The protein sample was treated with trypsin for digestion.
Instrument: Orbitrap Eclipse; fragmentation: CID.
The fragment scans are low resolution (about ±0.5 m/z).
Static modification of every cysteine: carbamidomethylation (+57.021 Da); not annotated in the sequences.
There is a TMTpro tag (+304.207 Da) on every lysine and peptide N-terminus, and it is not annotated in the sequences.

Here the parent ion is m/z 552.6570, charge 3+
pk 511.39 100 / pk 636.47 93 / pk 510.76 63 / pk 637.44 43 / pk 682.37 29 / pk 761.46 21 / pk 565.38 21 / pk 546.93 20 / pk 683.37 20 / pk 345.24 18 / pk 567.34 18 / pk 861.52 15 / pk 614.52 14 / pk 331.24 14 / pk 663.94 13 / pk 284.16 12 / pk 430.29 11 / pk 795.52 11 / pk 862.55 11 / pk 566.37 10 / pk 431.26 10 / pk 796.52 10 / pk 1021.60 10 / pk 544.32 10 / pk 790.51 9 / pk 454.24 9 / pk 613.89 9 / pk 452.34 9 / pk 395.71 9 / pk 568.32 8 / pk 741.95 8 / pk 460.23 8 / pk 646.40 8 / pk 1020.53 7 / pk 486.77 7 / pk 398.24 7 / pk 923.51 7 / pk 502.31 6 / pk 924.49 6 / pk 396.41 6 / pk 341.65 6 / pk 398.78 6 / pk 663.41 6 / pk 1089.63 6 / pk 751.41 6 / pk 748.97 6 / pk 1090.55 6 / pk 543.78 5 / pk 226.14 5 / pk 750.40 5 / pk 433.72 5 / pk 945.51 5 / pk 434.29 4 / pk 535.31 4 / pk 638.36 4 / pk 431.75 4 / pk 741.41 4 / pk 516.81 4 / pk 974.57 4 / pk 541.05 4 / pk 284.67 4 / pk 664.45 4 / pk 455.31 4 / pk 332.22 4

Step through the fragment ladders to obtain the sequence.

For precursor m/z 552.6570 and charge 3+: neutral mass 1654.949 Da.

Take water plus a proton (19.018) as the start and read the y series from the C-terminus:
y ion 331.24: +312.22 = maybe R + R
y ion 430.29: +99.05 = V
y ion 567.34: +137.05 = H
y ion 682.37: +115.03 = D
y ion 795.52: +113.15 = L/I
y ion 923.51: +127.99 = maybe Q, or A + G; order not shown
y ion 1020.53: +97.02 = P
Final y -> MH+: 635.43 = a gap of unknown composition

b ladder (N-terminus first), start = proton (1.007):
b1 452.34: +451.33 = F with the terminal +304.21
b2 565.38: +113.04 = L/I
b3 636.47: +71.09 = A
b5 790.51: +154.04 = maybe G + P; order not shown
b6 861.52: +71.01 = A
b7 974.57: +113.05 = L/I
b8 1089.63: +115.06 = D

From b 790.51, y 923.51 and the neutral mass: 57.06 = G

That gives FLAPGALDHV[312.22]; these steps do not settle the rest. I and L are not distinguished.

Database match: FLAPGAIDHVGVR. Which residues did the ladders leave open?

GVR accounts for the 312.22 gap (calc. 312.191).
Its calculated mass is 1654.948 Da, and the precursor gives 1654.949.

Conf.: confident
Ions assigned:
b3 636.47
y10 2+ 510.76
b3 isotope 637.44
y6 682.37
b2 565.38
y5 567.34
b6 861.52
y3 331.24
y4 430.29
y7 795.52
b2 isotope 566.37
b5 790.51
b9 2+ 613.89
b1 452.34
b5 2+ 395.71
y5 isotope 568.32
y10 1020.53
y7 2+ 398.24
y9 923.51
y6 2+ 341.65
b10 2+ 663.41
b8 1089.63
y8 2+ 433.72
b12 2+ 741.41
b7 974.57